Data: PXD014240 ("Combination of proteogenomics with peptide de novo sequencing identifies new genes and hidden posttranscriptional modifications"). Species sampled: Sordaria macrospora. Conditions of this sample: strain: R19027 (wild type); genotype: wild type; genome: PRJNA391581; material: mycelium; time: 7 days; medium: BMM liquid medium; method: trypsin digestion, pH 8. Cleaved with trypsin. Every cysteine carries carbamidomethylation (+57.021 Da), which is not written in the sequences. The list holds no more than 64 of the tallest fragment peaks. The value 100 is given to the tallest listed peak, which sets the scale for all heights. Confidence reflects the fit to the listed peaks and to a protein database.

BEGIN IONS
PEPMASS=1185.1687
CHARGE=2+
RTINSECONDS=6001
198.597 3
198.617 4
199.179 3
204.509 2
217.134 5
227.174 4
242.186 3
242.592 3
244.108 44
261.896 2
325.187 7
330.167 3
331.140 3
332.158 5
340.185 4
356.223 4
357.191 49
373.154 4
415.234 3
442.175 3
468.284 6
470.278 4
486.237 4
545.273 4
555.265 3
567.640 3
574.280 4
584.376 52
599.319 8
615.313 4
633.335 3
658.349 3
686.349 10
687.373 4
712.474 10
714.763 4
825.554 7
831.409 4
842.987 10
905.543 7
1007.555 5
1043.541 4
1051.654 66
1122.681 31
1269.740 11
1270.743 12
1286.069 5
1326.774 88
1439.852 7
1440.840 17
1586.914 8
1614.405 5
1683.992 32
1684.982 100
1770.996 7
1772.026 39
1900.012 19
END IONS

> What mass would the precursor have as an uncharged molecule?
That works out to 2368.323 Da: (m/z − 1.00728) × 2.

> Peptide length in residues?
A total of 21 residues.

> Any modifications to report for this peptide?
No, there is none to report.

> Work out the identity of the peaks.
y5 at 584.38 | y6 +K at 712.47 | y7 +L at 825.55 | y9 +PE at 1051.65 | y10 +A at 1122.68 | y11 +F at 1269.74 | y12 +G at 1326.77 | y13 +I at 1439.85 | y14 +F at 1586.91 | y15 +P at 1683.99 | y16 +S at 1771.00 | b2 +GW at 244.11 | b3 +L at 357.19 | b4 +L at 470.28 | b5 +E at 599.32 | b6 +S at 686.35 | b9 +PFI at 1043.54 | y2-H2O at 242.19 | int(LL-CO) at 199.18 | int(LL) at 227.17 | int(PNL) at 325.19 | int(LES) at 330.17 | int(SPF) at 332.16 | int(PEL) at 340.19 | int(PFIG) at 415.23 | int(PELK) at 468.28 | int(PFIGFA) at 633.34 | y11 M+1 at 1270.74

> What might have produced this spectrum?
GWLLESPFIGFAPELKPNLLK
How sure: almost certain

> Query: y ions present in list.
y5, y6, y7, y9, y10, y11, y12, y13, y14, y15 and y16.

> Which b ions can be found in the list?
b2, b3, b4, b5, b6 and b9.

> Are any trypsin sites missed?
None present.

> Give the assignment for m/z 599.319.
The peak at m/z 599.319 is b5: the first 5 residues (GWLLE), charge 1+.